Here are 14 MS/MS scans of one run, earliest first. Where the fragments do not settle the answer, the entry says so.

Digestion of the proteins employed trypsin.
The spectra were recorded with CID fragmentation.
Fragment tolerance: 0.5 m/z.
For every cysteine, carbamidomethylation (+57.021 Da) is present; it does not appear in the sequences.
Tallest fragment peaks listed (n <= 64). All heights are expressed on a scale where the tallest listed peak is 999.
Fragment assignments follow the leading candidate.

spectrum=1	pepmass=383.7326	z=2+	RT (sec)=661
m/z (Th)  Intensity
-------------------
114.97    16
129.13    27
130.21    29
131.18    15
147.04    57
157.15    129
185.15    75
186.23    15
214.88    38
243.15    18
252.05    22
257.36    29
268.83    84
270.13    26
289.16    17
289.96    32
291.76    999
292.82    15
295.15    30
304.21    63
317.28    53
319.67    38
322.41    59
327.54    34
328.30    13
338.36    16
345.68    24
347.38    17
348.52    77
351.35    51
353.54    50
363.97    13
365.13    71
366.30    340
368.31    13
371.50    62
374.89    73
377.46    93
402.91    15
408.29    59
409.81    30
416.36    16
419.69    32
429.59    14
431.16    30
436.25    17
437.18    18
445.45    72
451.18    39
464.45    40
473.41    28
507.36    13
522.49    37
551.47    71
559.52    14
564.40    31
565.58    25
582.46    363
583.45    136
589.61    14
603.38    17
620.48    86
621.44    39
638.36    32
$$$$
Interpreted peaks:
- y_4, 445.45
- y_5 +H, 582.46
- y_5(2+), 291.76
- b_2 +AI, 185.15
- b_3 +H, 322.41
- b_6 +NAL, 620.48
- y_1-NH3, 130.21
- b_3-H2O, 304.21
- a_2, 157.15
- y_5+i, 583.45
- b_6+i, 621.44
Ranked matches:
  AIHNALK 90%

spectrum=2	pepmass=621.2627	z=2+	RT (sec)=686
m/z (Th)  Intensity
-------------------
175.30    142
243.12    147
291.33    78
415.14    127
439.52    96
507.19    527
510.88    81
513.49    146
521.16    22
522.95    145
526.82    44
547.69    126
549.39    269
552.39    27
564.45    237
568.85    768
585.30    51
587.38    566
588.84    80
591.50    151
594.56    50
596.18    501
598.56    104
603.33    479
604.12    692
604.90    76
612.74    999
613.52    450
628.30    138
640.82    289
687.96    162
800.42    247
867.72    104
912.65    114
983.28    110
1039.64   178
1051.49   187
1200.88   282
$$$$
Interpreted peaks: no ion series assigned
Ranked matches: no confident match

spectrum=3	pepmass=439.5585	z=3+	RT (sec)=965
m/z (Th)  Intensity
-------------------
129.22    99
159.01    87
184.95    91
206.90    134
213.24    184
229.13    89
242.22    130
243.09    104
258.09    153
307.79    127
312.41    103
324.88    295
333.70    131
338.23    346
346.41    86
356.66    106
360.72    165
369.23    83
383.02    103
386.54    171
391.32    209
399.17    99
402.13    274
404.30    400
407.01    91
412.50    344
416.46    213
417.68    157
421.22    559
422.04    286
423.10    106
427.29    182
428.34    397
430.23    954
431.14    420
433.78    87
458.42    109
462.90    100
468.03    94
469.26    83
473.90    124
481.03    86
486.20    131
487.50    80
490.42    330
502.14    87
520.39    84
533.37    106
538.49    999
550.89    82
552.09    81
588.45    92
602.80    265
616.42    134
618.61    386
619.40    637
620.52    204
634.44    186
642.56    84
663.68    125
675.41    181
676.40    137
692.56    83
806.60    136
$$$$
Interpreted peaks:
- y_4, 588.45
- y_5 +S, 675.41
- y_5(2+), 338.23
- y_7(2+) +GV, 416.46
- y_8(2+) +E, 481.03
- y_9(2+) +D, 538.49
- b_2 +LK, 242.22
- b_4 +DE, 486.20
- prec-H2O(3+), 433.78
Ranked matches:
  LKDEGVSFEHR 60%

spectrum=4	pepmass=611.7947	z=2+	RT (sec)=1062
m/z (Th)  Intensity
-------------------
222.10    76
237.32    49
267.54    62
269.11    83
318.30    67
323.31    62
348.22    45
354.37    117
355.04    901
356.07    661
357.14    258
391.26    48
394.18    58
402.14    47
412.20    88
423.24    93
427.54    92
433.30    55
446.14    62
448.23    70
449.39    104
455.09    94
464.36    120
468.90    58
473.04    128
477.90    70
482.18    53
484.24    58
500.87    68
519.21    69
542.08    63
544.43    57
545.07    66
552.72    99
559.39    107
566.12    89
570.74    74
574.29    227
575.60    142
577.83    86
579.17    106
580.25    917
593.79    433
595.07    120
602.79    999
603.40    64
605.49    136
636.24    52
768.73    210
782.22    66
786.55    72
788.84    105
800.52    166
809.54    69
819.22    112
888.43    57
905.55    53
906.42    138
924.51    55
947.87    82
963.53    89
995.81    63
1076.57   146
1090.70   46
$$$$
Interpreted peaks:
- y_3 +YLK, 423.24
- y_6 +SEE, 768.73
- y_7 +H, 905.55
- b_3 +M(+15.99)GL, 318.30
- b_4 +H, 455.09
- b_7 +SEE, 800.52
- b_8 +Y, 963.53
- b_9 +L, 1076.57
- prec-H2O(2+), 602.79
Ranked matches:
  M(+15.99)GLHSEEYLK 70%

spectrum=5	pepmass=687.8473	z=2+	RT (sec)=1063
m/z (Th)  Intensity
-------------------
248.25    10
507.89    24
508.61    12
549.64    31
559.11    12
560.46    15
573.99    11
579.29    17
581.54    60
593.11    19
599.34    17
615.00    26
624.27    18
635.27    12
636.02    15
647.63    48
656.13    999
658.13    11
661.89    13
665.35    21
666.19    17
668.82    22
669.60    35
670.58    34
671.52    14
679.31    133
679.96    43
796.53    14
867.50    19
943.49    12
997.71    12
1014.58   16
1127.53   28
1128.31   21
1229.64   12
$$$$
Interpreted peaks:
- y_10(2+), 581.54
- b_8, 867.50
- b_10 +M(+15.99)I, 1127.53
- b_11(2+) +T, 615.00
- b_6-H2O, 665.35
Ranked matches:
  NVM(+15.99)ANHLAM(+15.99)ITK 99%

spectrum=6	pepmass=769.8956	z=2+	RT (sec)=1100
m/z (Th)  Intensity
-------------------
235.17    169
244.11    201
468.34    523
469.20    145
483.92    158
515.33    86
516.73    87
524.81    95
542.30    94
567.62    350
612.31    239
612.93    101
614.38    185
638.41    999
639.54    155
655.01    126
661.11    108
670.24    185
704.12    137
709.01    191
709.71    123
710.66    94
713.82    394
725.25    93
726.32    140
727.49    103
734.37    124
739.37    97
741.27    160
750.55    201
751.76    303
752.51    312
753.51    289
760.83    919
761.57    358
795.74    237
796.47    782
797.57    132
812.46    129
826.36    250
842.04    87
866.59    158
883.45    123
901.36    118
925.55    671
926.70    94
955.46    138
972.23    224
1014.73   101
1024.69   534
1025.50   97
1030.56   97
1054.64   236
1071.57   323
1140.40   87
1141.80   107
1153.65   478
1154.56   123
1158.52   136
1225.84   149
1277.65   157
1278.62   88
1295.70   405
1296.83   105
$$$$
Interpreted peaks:
- y_2 +PK, 244.11
- y_4 +SH, 468.34
- y_6 +AV, 638.41
- y_8 +SA, 796.47
- y_9 +E, 925.55
- y_10 +V, 1024.69
- y_11 +E, 1153.65
- y_12(2+) +A, 612.93
- y_14(2+) +SN, 713.82
- b_5, 515.33
- b_6 +V, 614.38
- b_9 +ESA, 901.36
- b_11 +AV, 1071.57
- b_12 +S, 1158.52
- b_13 +H, 1295.70
- b_7-NH3, 726.32
- b_8-H2O, 812.46
- b_9-H2O, 883.45
- b_10-NH3, 955.46
- b_11-NH3, 1054.64
- b_13-H2O, 1277.65
- prec-H2O(2+), 760.83
- y_4+i, 469.20
- y_6+i, 639.54
- y_8+i, 797.57
- y_9+i, 926.70
- y_10+i, 1025.50
- y_11+i, 1154.56
- b_13+i, 1296.83
Ranked matches:
  ISNAEVESAAVSHPK 99%

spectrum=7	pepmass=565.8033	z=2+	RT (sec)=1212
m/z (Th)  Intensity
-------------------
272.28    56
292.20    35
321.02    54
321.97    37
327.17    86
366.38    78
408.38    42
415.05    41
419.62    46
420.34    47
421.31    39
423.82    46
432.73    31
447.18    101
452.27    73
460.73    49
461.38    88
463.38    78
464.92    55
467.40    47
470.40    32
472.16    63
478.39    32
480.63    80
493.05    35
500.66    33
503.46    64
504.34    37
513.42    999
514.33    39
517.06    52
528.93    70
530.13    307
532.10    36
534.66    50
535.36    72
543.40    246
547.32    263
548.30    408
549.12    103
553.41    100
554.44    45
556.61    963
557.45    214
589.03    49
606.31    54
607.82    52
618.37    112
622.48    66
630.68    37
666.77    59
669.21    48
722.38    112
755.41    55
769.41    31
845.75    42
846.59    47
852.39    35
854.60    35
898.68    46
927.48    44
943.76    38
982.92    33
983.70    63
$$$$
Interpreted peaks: no ion series assigned
Ranked matches: unassigned

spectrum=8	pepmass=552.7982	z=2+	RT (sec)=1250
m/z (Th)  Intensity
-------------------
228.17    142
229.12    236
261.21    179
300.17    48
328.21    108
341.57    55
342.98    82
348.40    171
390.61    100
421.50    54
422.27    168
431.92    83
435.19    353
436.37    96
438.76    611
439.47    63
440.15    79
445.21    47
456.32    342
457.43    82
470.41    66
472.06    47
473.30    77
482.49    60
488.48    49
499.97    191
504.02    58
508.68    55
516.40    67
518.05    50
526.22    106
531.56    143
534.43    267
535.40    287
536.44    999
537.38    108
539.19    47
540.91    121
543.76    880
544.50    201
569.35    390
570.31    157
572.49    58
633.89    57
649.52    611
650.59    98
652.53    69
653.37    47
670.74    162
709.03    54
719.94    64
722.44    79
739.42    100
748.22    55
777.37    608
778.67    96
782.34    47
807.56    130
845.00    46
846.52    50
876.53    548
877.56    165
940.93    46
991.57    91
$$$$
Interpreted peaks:
- y_3 +GGK, 261.21
- y_4 +S, 348.40
- y_5 +S, 435.19
- y_6 +T, 536.44
- y_7 +I, 649.52
- y_8 +Q, 777.37
- y_9 +V, 876.53
- y_9(2+), 438.76
- y_10 +D, 991.57
- b_2 +ID, 229.12
- b_3 +V, 328.21
- b_4 +Q, 456.32
- b_5 +I, 569.35
- b_6-H2O, 652.53
- b_7-H2O, 739.42
- a_3, 300.17
- prec-H2O(2+), 543.76
- y_5+i, 436.37
- b_4+i, 457.43
- y_6+i, 537.38
- b_5+i, 570.31
- y_7+i, 650.59
- y_9+i, 877.56
Ranked matches:
  IDVQITSSGGK 99%

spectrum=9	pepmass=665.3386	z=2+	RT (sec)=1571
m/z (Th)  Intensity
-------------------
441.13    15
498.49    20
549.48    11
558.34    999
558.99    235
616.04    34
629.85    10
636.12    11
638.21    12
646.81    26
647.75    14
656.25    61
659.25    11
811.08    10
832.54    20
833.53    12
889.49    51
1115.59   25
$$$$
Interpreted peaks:
- y_8, 889.49
- y_10 +PE, 1115.59
- y_10(2+), 558.34
- y_11(2+) +D, 616.04
- b_5, 498.49
- prec-H2O(2+), 656.25
Ranked matches:
  VDPEGPQFAIEK 90%

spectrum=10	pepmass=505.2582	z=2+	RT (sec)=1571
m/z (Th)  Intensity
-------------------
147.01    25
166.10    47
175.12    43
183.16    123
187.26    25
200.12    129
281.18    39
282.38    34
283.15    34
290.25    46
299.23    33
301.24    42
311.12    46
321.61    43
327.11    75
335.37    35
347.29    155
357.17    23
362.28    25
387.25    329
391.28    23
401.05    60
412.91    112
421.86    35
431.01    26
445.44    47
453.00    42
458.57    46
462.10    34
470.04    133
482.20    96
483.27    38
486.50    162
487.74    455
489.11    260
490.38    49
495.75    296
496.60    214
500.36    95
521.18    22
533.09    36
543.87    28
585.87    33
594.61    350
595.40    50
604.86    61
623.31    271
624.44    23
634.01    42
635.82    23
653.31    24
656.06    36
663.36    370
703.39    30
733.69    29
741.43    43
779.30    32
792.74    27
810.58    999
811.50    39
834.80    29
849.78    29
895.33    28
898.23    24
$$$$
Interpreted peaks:
- y_1 +R, 175.12
- y_2 +D, 290.25
- y_3 +P, 387.25
- y_4 +L, 500.36
- y_5 +Y, 663.36
- y_6 +F, 810.58
- y_7(2+) +Q, 470.04
- b_2 +AQ, 200.12
- b_3 +F, 347.29
- b_5 +YL, 623.31
- b_2-NH3, 183.16
- b_6-NH3, 703.39
- b_5+i, 624.44
- y_6+i, 811.50
Ranked matches:
  AQFYLPDR 99%

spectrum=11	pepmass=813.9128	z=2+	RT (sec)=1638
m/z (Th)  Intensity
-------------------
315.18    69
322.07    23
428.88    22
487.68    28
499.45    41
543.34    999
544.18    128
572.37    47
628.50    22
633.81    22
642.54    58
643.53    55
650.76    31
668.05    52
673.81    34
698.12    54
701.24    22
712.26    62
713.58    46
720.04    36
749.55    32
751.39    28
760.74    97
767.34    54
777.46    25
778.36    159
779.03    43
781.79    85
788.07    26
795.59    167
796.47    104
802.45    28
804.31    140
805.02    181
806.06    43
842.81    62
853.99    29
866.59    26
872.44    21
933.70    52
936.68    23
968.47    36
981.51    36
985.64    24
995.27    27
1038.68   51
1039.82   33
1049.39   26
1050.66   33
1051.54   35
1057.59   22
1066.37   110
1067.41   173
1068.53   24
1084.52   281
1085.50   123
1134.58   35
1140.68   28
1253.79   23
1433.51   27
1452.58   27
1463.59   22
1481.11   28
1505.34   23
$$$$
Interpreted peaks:
- y_5, 543.34
- y_6 +V, 642.54
- y_7 +A, 713.58
- y_10 +PVE, 1038.68
- y_12 +TN, 1253.79
- b_10, 985.64
- b_11 +V, 1084.52
- b_6-NH3, 572.37
- b_8-H2O, 767.34
- b_10-NH3, 968.47
- b_11-H2O, 1066.37
- b_11-NH3, 1067.41
- prec-H2O(2+), 805.02
- y_5+i, 544.18
- y_10+i, 1039.82
- b_11-NH3+i, 1068.53
- b_11+i, 1085.50
Ranked matches:
  MNGATNPVEAVPGTIR 90%

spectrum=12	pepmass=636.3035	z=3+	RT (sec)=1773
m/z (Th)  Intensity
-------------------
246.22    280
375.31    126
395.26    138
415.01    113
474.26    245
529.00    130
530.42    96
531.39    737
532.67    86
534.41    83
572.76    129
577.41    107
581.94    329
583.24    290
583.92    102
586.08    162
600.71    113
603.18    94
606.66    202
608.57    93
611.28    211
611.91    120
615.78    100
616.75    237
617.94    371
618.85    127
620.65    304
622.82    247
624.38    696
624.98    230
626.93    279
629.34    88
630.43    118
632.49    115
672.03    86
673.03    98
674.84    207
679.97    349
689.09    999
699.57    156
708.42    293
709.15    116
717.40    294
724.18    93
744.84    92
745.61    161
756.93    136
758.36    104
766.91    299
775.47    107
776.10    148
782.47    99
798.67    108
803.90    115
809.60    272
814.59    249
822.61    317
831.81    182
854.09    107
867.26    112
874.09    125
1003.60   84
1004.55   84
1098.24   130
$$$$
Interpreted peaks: no ion series assigned
Ranked matches: unassigned

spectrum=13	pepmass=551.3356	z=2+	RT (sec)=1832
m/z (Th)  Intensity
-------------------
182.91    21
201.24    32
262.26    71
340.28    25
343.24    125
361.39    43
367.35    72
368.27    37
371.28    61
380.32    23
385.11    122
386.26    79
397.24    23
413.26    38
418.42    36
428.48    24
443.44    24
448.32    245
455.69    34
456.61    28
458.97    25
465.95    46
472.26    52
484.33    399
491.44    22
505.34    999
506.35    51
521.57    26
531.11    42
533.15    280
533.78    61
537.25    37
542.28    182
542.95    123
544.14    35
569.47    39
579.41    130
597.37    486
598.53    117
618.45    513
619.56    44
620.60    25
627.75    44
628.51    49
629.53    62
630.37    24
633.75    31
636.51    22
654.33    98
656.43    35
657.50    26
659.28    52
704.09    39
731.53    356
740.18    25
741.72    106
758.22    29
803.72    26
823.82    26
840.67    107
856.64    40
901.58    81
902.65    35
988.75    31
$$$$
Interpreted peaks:
- y_2 +SR, 262.26
- y_3 +V, 361.39
- y_4 +S, 448.32
- y_5 +G, 505.34
- y_6 +L, 618.45
- y_7 +L, 731.53
- y_9 +GL, 901.58
- b_2 +IS, 201.24
- b_4 +GL, 371.28
- b_5 +L, 484.33
- b_6 +L, 597.37
- b_9 +GSV, 840.67
- b_6-H2O, 579.41
- b_7-H2O, 636.51
- a_6, 569.47
- y_3-H2O or a_4, 343.24
- prec-H2O(2+), 542.28
- y_5+i, 506.35
- b_6+i, 598.53
- y_6+i, 619.56
- y_9+i, 902.65
Ranked matches:
  ISGLLLGSVSR 98%

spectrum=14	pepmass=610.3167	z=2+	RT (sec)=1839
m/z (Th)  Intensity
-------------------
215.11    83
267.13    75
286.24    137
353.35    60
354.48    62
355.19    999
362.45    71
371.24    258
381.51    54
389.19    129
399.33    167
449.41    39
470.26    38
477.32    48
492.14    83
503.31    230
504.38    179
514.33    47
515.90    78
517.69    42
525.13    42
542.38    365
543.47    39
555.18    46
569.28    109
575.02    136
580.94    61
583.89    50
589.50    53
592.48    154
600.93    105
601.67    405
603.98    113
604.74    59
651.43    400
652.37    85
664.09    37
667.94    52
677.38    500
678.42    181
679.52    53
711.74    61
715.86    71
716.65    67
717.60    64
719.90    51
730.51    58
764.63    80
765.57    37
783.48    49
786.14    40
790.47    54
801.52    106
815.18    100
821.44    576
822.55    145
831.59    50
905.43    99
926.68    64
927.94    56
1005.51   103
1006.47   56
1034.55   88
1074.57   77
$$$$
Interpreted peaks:
- y_3 +NQK, 389.19
- y_5 +FD, 651.43
- y_6 +I, 764.63
- y_7 +G, 821.44
- y_9 +AI, 1005.51
- y_9(2+), 503.31
- b_2 +VD, 215.11
- b_3 +A, 286.24
- b_4 +I, 399.33
- b_6 +GI, 569.28
- b_8 +FD, 831.59
- a_4 or y_3-H2O, 371.24
- prec-H2O(2+), 601.67
- y_5+i, 652.37
- y_6+i, 765.57
- y_7+i, 822.55
- y_9+i, 1006.47
Ranked matches:
  VDAIGIFDNQK 90%